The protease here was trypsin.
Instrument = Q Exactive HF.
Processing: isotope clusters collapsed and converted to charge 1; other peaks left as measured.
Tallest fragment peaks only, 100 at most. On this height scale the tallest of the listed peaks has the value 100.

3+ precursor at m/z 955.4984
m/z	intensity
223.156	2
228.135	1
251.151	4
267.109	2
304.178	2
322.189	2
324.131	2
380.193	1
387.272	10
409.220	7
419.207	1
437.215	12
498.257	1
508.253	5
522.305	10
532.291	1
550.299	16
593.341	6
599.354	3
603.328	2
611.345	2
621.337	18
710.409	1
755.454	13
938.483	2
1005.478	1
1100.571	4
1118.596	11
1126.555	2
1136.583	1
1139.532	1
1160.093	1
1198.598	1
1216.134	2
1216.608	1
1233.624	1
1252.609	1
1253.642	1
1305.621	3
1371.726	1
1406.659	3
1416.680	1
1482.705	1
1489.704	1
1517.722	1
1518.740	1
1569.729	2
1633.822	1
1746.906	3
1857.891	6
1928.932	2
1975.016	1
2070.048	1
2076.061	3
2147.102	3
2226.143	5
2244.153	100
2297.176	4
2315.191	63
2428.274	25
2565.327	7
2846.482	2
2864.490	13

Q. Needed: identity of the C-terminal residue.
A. Arginine, written R.

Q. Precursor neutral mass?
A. 2863.473 Da, obtained as 3 × (m/z − 1.00728).

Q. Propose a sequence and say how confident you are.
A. LGEHLAPATVELVTAEDFTDRPDLVR (0.99)

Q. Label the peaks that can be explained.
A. 2244.153 [y20], 2315.191 [y21], 2428.274 [y22], 621.337 [b6], 550.299 [b5], 2864.490 [precursor], 755.454 [y6], 437.215 [b4], 1118.596 [b11], 522.305 [a5], 387.272 [y3], 2565.327 [y23], 409.220 [a4], 593.341 [a6], 2226.143 [y20-H2O], 2297.176 [y21-H2O], 251.151 [int HL], 1100.571 [b11-H2O], 2076.061 [y18], 2147.102 [y19], 1746.906 [b17], 599.354 [y5], 267.109 [int EH], 324.131 [int GEH], 322.189 [int HLA], 603.328 [b6-H2O], 223.156 [int HL-CO], 938.483 [y16(2+)], 611.345 [int PATVEL], 1216.608 [y10-NH3], 1633.822 [y14], 1975.016 [y17], 1416.680 [y12-NH3], 1517.722 [y13-NH3], 498.257 [int PATVE], 1233.624 [y10], 419.207 [b4-H2O], 380.193 [int EHL], 532.291 [b5-H2O]

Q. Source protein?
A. Proline--tRNA ligase (proS1, A0ABY3YXE9), residues 308 to 333.

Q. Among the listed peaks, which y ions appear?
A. y3, y5, y6, y10, y14, y16, y17, y18, y19, y20, y21, y22 and y23.